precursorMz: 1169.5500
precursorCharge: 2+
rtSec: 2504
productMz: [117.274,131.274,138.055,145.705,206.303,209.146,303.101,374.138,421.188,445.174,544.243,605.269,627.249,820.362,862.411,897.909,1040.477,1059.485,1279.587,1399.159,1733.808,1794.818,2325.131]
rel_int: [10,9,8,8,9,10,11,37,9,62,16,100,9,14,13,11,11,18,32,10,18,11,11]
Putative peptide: (ac)-MEAAVAPGRDAPAPAASQPSGC(cam)GK (90%)
Mods: acetylation on the N-terminus and carbamidomethylation on C22
Chemical formula: C96H156N30O34S2
Monoisotopic mass: 2337.0842 Da
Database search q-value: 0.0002
Protein: Selenocysteine lyase (SCLY, Q96I15)
Protein positions: 1-24
Protein's organism: Homo sapiens
Observed mass: 2337.085 Da
Peak labels:
m/z 421.188: y4
m/z 605.269: y6
m/z 820.362: y8
m/z 1059.485: y11
m/z 862.411: y18^2+
m/z 303.101: b2
m/z 374.138: b3
m/z 445.174: b4
m/z 544.243: b5
m/z 1040.477: b10
m/z 1733.808: b18

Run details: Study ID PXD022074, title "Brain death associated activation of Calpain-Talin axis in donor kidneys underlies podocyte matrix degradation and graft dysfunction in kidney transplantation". Organism: Homo sapiens. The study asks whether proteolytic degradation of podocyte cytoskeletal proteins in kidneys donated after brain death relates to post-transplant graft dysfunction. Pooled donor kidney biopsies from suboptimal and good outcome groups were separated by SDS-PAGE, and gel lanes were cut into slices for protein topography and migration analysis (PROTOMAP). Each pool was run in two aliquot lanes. Sample details: run type: fraction series; material: kidney cortex biopsy, pooled; fraction: gel slice 14. The protease here was trypsin. The mass spectrometer was Q Exactive HF.